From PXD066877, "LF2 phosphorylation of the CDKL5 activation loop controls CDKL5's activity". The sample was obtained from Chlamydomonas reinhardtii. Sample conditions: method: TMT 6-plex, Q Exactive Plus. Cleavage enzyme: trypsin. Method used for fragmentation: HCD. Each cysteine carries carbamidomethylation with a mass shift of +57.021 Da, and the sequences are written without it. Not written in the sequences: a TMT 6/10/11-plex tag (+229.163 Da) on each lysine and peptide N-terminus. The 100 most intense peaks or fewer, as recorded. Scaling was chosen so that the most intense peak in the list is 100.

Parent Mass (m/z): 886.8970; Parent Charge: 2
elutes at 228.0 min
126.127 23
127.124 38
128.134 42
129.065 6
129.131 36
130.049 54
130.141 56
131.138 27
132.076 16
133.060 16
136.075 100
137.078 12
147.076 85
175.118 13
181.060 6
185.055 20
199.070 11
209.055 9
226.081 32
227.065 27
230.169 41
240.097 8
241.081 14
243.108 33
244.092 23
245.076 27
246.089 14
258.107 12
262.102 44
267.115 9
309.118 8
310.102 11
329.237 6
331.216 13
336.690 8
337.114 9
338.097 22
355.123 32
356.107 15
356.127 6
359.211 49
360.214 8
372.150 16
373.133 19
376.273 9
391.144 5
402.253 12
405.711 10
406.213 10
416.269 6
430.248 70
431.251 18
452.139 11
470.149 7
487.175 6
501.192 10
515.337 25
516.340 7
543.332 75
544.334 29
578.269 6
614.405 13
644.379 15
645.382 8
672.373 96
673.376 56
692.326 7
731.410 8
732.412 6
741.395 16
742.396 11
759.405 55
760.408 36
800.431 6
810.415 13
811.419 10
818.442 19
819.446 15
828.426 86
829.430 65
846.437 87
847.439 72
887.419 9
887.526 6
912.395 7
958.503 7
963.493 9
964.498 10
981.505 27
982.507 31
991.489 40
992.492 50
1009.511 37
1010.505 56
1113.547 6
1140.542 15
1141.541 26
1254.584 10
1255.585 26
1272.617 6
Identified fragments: 126.127: reporter | 127.124: reporter | 128.134: reporter | 129.065: y1-H2O | 129.131: reporter | 130.141: reporter | 131.138: reporter | 136.075: Y immonium | 137.078: Y immonium iso1 | 147.076: y1 | 230.169: tag ion | 240.097: internal QE-H2O | 243.108: internal NQ | 244.092: y2-H2O | 245.076: y2-NH3 | 246.089: internal MN | 258.107: internal QE | 262.102: y2 | 331.216: a1 | 359.211: b1 | 360.214: b1 iso1 | 372.150: internal NQE | 373.133: y3-H2O | 391.144: y3 | 402.253: a2 | 430.248: b2 | 431.251: b2 iso1 | 487.175: internal NQED | 501.192: y4-H2O | 515.337: a3 | 516.340: a3 iso1 | 543.332: b3 | 544.334: b3 iso1 | 644.379: a4 | 645.382: a4 iso1 | 672.373: b4 | 673.376: b4 iso1 | 731.410: a5 | 732.412: a5 iso1 | 741.395: b5-H2O | 742.396: b5-H2O iso1 | 759.405: b5 | 760.408: b5 iso1 | 818.442: a6 | 819.446: a6 iso1 | 828.426: b6-H2O | 829.430: b6-H2O iso1 | 846.437: b6 | 847.439: b6 iso1 | 991.489: b7-H2O | 1140.542: b8 | 1254.584: b9
Candidates, best first:
* EALESSYMNQEDQ (99%)
Mods: only the fixed ones; Molecular formula: C70[13C]4H114N17[15N]O30S; Monoisotopic mass: 1771.7773 Da; Backbone bonds with an ion: 11 of 12; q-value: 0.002; From protein: Intraflagellar transport protein 22 (FAP9, A8HME3); Organism: Chlamydomonas reinhardtii; Stretches of unproven order: Y7-M8